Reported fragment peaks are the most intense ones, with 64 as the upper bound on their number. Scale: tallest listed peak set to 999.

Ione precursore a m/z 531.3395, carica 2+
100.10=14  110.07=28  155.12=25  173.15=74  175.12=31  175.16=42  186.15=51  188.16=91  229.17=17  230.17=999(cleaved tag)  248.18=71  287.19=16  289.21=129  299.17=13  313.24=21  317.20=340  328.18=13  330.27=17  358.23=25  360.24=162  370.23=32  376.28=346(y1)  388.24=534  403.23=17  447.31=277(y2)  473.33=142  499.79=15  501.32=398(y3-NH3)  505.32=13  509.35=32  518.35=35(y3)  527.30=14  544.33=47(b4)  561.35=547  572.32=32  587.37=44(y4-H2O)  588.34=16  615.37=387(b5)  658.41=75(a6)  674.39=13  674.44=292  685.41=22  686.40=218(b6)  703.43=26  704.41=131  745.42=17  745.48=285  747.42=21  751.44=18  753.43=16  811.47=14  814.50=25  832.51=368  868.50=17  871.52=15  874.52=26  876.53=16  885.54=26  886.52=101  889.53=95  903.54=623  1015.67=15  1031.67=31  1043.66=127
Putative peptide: (+229.16)-AVGSAAK(+229.16)
Probability: 75%
Other possibilities: another sequence or form (prob. 25%)
Observed mass: 1060.664 Da

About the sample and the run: Source organism: Staphylococcus aureus. Sample details: tmt mix: ticagrelor doses and temperatures (2D thermal proteome profiling). Digested with trypsin. Run on Q Exactive.